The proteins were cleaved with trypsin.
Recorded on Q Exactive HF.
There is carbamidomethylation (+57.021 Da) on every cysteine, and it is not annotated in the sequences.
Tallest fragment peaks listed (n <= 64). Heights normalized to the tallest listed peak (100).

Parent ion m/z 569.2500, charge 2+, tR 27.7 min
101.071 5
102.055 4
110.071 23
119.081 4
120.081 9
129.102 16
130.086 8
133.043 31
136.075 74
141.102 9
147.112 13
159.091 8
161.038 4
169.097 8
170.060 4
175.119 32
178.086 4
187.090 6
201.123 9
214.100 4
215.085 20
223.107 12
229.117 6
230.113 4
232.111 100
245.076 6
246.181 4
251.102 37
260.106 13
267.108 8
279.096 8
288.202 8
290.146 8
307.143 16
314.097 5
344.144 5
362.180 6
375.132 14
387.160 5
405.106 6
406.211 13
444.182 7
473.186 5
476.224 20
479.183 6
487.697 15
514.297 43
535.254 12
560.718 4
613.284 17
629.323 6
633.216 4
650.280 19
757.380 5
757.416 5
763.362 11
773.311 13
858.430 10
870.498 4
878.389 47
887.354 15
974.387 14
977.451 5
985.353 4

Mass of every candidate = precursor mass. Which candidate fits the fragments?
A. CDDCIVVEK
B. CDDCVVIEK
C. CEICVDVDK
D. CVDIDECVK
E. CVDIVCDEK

D

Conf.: 99%
Explained peaks:
147.112  y1
246.181  y2
406.211  y3
535.254  y4
650.280  y5
763.362  y6
878.389  y7
977.451  y8
260.106  b2
375.132  b3
129.102  y1-H2O
130.086  y1-NH3
133.043  a1
232.111  a2
344.144  int. DID
405.106  int. DEC
473.186  int. DIDE
102.055  Imm-E